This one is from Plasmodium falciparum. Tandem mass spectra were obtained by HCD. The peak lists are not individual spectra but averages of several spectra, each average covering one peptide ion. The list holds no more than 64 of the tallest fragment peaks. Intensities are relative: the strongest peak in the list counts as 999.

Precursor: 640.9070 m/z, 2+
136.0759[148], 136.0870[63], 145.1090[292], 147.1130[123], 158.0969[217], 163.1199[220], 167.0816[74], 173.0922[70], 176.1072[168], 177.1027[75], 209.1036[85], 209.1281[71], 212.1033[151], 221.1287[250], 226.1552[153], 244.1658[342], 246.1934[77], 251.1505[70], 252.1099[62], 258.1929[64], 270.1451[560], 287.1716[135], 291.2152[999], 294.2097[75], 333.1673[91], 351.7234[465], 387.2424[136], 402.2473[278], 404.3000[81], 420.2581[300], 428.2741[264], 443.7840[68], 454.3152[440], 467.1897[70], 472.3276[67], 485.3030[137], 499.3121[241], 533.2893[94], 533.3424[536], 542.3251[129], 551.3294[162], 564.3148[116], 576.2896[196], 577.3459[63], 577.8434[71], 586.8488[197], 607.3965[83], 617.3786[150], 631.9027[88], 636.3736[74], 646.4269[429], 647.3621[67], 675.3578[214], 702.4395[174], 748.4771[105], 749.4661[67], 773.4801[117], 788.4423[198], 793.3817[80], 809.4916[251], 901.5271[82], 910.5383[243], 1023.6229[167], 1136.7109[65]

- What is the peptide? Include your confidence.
  [iTRAQ4plex]-ILTYLLEK[iTRAQ4plex]
Estimated confidence: firm, 99%
Not ruled out: none found

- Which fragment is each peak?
  291.22 y1 | 533.34 y3 | 454.32 b3-H2O | 646.43 y4 | 420.26 y2 | 145.11 whole tag | 402.25 y2-H2O | 809.49 y5 | 910.54 y6 | 1023.62 y7 | 617.38 b4-H2O | 136.08 imm. Y | 748.48 b5 | 631.90 p-H2O²⁺ | 472.33 b3 | 258.19 b1

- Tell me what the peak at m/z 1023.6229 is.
  m/z 1023.6229 corresponds to y7, i.e. the last 7 residues (LTYLLEK), charge 1+.

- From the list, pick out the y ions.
  y1, y2, y3, y4, y5, y6 and y7.

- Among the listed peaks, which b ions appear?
  b1, b3 and b5.